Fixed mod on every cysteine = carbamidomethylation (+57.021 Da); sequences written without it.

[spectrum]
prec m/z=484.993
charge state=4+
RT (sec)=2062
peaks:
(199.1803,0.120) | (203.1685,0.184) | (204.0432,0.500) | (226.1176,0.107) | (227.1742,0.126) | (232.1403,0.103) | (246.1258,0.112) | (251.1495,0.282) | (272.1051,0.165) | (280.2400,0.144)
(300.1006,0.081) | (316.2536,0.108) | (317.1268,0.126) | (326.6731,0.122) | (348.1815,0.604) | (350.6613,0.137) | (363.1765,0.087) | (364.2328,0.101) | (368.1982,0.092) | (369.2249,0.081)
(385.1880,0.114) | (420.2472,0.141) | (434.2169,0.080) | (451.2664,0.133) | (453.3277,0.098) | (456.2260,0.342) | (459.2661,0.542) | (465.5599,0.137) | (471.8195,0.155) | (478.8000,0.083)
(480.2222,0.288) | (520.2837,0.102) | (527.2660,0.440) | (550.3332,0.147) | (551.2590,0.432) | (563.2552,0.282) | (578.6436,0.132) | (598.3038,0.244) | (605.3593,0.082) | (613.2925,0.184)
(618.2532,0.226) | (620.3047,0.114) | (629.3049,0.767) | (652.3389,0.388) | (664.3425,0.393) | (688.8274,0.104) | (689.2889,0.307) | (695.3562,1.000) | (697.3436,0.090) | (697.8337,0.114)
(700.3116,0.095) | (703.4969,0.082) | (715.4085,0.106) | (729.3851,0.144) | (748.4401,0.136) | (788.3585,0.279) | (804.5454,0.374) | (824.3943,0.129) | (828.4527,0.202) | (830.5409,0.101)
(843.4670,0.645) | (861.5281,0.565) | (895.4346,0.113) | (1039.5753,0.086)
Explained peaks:
456.2260  y4
527.2660  y5
598.3038  y6
695.3562  y7
348.1815  y7²⁺
824.3943  y8
895.4346  y9
629.3049  y13²⁺
697.8337  y14²⁺
465.5599  y14³⁺
578.6436  y17³⁺
204.0432  b1
317.1268  b2
620.3047  y13-H2O²⁺
688.8274  y14-H2O²⁺
226.1176  int. PAG
363.1765  int. HPAG
364.2328  int. LLH
563.2552  int. PAGHAE
Putative peptide: [+43.0058]-CLLLHPAGHAEPAAGSHR
Est. probability: 99%
Could also be: none in contention
Intensity explained: 39%; Taxon: Homo sapiens

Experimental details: The biological material was derived from Homo sapiens. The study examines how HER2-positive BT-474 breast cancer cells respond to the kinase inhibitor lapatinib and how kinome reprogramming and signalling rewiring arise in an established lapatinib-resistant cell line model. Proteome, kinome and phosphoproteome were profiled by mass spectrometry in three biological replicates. Conditions of this sample: strain: BT-474; material: cultured breast cancer cells; extract: full proteome, hydrophilic strong anion exchange fractionation; fraction: 4. The proteins were cleaved with trypsin. Dissociation method: HCD.